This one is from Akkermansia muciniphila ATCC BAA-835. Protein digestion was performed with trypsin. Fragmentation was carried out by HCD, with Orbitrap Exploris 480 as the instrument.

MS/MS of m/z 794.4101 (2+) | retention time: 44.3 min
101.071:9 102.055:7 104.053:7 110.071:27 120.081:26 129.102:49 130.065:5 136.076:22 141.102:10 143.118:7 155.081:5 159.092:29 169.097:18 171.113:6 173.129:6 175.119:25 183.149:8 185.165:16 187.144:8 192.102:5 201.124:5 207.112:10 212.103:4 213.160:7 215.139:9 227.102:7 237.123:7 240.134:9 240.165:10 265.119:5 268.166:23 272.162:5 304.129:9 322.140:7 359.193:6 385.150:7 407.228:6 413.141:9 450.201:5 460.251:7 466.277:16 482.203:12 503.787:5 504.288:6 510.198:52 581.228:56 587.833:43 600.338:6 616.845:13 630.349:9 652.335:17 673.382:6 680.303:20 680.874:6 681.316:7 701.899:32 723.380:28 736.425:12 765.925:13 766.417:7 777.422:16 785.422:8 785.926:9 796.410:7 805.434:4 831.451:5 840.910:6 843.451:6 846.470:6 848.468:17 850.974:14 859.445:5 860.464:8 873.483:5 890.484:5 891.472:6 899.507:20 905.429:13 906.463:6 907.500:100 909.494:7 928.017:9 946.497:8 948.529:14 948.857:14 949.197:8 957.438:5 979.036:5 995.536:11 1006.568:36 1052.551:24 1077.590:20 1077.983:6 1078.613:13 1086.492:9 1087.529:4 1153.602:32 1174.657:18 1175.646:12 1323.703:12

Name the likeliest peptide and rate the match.
* YTGLTGFAFGIGLDR, high, 99%

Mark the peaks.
{"120.081": "Imm-F", "136.076": "Imm-Y", "175.119": "y1", "237.123": "a2", "265.119": "b2", "304.129": "b3-H2O", "322.140": "b3", "460.251": "y4", "777.422": "y7", "848.468": "y8", "995.536": "y9", "1052.551": "y10", "1153.602": "y11", "1323.703": "y13"}

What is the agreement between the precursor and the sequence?
Referenced to the computed m/z of 794.4119, the error is -2.3 ppm.

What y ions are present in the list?
y1, y4, y7, y8, y9, y10, y11 and y13.